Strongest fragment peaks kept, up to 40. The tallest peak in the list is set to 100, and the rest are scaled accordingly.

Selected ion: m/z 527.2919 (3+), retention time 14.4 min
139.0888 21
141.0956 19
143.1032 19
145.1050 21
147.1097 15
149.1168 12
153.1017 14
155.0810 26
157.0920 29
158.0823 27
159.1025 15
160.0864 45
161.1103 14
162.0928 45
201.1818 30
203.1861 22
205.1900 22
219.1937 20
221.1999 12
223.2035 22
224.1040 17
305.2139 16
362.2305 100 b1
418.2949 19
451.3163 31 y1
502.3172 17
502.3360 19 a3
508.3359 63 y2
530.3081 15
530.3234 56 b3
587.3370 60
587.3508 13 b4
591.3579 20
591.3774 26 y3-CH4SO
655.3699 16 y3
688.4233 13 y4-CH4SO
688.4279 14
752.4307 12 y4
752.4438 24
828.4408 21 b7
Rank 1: (itraq8)-GPAGPSGPM(ox)GK(itraq8)
Probability correct: 0.99
Modified residues: an iTRAQ 8-plex tag on the N-terminus, oxidation on M9 and an iTRAQ 8-plex tag on K11
Formula: C54[13C]14H114N18[15N]2O20S
Monoisotopic mass: 1578.8649 Da
Mass error: -7.0 ppm
Source protein: Fibrillar collagen NC1 domain-containing protein (COL1A2, A0ABI7WFR3)

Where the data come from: The sample under study is from Felis catus. Conditions of this sample: time: 7 days post-infection. Proteolytic enzyme: trypsin. Instrument used: TripleTOF 5600.